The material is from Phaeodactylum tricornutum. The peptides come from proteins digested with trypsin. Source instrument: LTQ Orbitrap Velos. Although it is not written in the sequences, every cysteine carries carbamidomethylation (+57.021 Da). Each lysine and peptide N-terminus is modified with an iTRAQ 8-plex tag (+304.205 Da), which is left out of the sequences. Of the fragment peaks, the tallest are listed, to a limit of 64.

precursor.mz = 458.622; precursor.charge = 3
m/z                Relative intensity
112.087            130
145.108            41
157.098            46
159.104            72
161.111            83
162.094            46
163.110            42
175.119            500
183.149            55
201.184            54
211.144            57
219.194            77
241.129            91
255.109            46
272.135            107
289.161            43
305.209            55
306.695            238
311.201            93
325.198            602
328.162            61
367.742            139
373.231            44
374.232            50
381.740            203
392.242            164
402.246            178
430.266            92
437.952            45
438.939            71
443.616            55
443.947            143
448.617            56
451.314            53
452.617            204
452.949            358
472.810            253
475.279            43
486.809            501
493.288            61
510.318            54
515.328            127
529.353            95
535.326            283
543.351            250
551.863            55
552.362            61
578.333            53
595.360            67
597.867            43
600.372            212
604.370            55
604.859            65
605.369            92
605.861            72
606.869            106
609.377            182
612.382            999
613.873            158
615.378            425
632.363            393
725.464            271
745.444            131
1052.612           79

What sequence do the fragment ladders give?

Precursor (3+) at m/z 458.622: neutral mass 1372.844 Da.

Reading the y ions from the C-terminus, with water plus a proton (19.018) as the start:
y1 175.119: +156.101 = R
y2 289.161: +114.042 = N
y3 402.246: +113.085 = L/I
y4 515.328: +113.082 = L/I
y5 612.382: +97.054 = P
y6 725.464: +113.082 = L/I
Remainder from the last y ion to MH+: 648.39 = an open gap

b series, reading in from the N-terminus, initial value a proton (1.007):
b1 392.242: +391.235 = S with the terminal +304.21
b2 493.288: +101.046 = T

Across the two ladders, b 493.288 to the complement of y 725.464: 156.11 = R

The match is the peptide STRLPLLNR. Its calculated mass is 1372.846 Da. Caveat: nothing in these steps tells L from I.

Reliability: almost certain, 99%
What each peak is: 612.382 is y5 | 325.198 is b3^2 | 486.809 is b6^2 | 175.119 is y1 | 632.363 is b3-NH3 | 452.949 is p-NH3^3 | 725.464 is y6 | 543.351 is b7^2 | 306.695 is y5^2 | 600.372 is b8^2 | 452.617 is p-H2O^3 | 381.740 is b4^2 | 402.246 is y3 | 392.242 is b1 | 745.444 is b4-NH3 | 112.087 is immonium R-NH3 | 515.328 is y4 | 272.135 is y2-NH3 | 430.266 is b5^2 | 595.360 is y5-NH3 | 493.288 is b2 | 211.144 is int(LP) | 183.149 is int(LP-CO) | 305.209 is tag ion | 373.231 is b4-NH3^2 | 475.279 is b2-H2O | 289.161 is y2